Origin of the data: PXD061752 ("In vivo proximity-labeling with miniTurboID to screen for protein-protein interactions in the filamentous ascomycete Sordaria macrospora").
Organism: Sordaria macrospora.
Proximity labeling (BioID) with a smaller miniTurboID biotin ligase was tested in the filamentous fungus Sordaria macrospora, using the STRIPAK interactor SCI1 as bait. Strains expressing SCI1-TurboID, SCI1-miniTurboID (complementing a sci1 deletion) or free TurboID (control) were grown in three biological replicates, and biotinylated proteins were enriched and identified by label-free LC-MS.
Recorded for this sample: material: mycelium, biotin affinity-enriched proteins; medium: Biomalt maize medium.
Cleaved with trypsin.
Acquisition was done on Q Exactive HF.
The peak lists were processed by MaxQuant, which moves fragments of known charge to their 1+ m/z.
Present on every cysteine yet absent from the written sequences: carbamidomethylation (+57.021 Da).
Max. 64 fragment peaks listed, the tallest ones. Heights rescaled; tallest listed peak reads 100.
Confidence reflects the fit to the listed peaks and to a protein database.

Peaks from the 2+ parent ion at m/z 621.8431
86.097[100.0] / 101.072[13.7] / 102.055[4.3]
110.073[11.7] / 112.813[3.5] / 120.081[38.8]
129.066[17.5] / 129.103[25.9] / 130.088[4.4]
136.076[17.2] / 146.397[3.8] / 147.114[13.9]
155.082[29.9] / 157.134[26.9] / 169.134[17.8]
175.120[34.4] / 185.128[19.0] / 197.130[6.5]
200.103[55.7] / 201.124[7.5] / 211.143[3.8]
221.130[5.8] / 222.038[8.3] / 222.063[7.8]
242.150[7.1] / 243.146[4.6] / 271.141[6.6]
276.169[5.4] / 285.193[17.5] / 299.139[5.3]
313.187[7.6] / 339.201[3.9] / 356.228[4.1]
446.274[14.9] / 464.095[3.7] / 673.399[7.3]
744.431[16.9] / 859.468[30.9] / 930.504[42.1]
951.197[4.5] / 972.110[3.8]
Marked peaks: y1 +R = 175.120, y2 +T = 276.169, y4 +AV = 446.274, y6 +NI = 673.399, y7 +A = 744.431, y8 +D = 859.468, y9 +A = 930.504, b2 +AG = 129.066, b3 +A = 200.103, b4 +L = 313.187, a2 = 101.072, a4 = 285.193, internal AL-CO = 157.134, internal AL = 185.128, internal VT = 201.124, internal GAL = 242.150, L/I immonium = 86.097
Interpretation: AGALADANIAVTR
Certainty: very strong, 99%
PTMs: none
Elemental formula: C52H91N17O18
Matched intensity: 64%
Bond coverage: 9 of 12
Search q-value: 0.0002
Species: Sordaria macrospora
Neutral mass: 1241.672 Da
Residues whose order the peaks leave open: A1-G2, N8-I9, A10-V11